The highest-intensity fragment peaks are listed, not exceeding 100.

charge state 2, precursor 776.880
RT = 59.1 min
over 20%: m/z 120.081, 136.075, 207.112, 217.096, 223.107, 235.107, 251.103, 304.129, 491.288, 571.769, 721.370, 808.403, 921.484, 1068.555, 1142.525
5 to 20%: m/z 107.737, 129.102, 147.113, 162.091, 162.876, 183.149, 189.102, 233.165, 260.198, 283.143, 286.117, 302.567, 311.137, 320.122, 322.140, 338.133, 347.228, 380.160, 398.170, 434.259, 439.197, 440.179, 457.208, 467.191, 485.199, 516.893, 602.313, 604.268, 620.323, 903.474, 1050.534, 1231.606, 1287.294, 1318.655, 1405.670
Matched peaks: y1 (147.113); y2 (260.198); y3 (347.228); y4 (434.259); y5 (491.288); y6 (620.323); y7 (721.370); y8 (808.403); y9 (921.484); y10 (1068.555); y11 (1231.606); y12 (1318.655); y13 (1405.670); b2 (235.107); b3 (322.140); b4 (485.199); y1-H2O (129.102); y6-H2O (602.313); y9-H2O (903.474); y10-H2O (1050.534); b2-H2O (217.096); b3-H2O (304.129); b4-H2O (467.191); a2 (207.112); a4 (457.208); SY-CO internal (223.107); SY internal (251.103); YF-CO internal (283.143); YF internal (311.137); SSY-H2O internal (320.122); SSY internal (338.133); SYF-H2O internal (380.160); SYF internal (398.170); imm. F (120.081); imm. Y (136.075)
Peptide call: FSSYFLSTEGSSLK
ID confidence: 0.99
PTMs: none; Molecular formula: C71H105N15O24; Bond coverage: 13 of 13; Organism: Aspergillus brasiliensis

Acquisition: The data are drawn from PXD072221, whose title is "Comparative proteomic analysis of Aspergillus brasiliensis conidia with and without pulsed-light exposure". The sample was taken from Aspergillus brasiliensis CBS 101740. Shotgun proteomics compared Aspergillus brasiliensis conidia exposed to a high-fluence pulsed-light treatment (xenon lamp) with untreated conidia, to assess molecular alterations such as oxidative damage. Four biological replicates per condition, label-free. Experimental condition: strain: CBS 101740; material: conidia; treatment: untreated control; dose: 0 J/cm2. Proteins were cut into peptides with trypsin. What were the spectra measured on? Q Exactive HF.